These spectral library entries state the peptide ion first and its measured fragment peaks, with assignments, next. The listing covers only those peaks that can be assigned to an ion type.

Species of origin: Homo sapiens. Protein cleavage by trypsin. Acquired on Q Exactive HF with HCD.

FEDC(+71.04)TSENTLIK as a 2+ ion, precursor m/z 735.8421
MZ=102.055|INT=73 imm E
MZ=120.081|INT=999 imm F
MZ=129.102|INT=110 y_1-18
MZ=130.086|INT=93 y_1-17
MZ=147.113|INT=152 y_1
MZ=215.139|INT=38 internal TL
MZ=249.123|INT=531 a_2
MZ=260.197|INT=89 y_2
MZ=277.119|INT=218 b_2
MZ=373.282|INT=51 y_3
MZ=392.146|INT=171 b_3
MZ=474.327|INT=43 y_4
MZ=588.371|INT=78 y_5
MZ=717.415|INT=60 y_6
MZ=804.445|INT=191 y_7
MZ=905.495|INT=206 y_8
MZ=1079.542|INT=99 y_9
MZ=1194.566|INT=280 y_10
Confidence: fairly high